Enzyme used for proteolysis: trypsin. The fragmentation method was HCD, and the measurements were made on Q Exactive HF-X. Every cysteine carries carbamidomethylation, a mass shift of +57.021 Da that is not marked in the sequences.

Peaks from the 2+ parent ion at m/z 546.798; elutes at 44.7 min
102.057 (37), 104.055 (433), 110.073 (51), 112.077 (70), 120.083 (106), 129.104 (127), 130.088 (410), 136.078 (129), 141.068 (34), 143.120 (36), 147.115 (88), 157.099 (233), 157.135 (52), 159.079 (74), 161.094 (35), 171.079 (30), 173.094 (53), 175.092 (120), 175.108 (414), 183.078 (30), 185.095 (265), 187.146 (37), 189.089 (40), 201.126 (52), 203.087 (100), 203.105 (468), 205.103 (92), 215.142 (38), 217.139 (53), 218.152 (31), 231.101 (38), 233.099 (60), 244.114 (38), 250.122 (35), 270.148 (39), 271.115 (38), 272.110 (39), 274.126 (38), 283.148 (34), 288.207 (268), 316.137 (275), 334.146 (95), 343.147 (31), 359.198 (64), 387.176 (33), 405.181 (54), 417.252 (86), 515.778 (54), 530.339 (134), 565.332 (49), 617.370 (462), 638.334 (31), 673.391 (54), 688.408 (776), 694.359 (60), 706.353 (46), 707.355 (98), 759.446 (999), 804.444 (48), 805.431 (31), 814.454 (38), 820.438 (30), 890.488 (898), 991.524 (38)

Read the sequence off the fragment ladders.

The precursor sits at m/z 546.798 with charge 2+, so the neutral mass is 1091.581 Da.

y series | from C-terminus | start H2O + H+ (19.018):
y2 288.207: +269.189 = a gap (could be L/I + R, in either order)
y3 417.252: +129.045 = E
y4 530.339: +113.087 = L/I
y5 617.370: +87.031 = S
y6 688.408: +71.038 = A
y7 759.446: +71.038 = A
y8 890.488: +131.042 = M
Gap between the last y ion and the whole peptide (MH+): 202.10 = perhaps T + T

b ions read from the N-terminal end; the starting point is a proton (1.007):
b2 203.105: +202.098 = perhaps T + T
b3 334.146: +131.041 = M
b4 405.181: +71.035 = A

The steps fix <gap 202.098>MAASLE<gap 269.189>, where a mass stands for residues that they leave open. L = Leu or Ile.

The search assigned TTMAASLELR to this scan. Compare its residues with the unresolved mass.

The gap of 202.098 is TT, calculated 202.095.
The gap of 269.189 is LR, calculated 269.185.
Total: 1091.564 Da calculated, 1091.581 Da from the precursor.

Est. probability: 99%
Peak assignments:
288.207 → y2
417.252 → y3
530.339 → y4
617.370 → y5
688.408 → y6
759.446 → y7
890.488 → y8
203.105 → b2
334.146 → b3
405.181 → b4
185.095 → b2-H2O
316.137 → b3-H2O
387.176 → b4-H2O
175.108 → a2
141.068 → internal AS-H2O
159.079 → internal AS
175.092 → internal MA-CO
201.126 → internal SL
203.087 → internal MA
205.103 → internal TM-CO
233.099 → internal TM
274.126 → internal MAA
102.057 → immonium E
104.055 → immonium M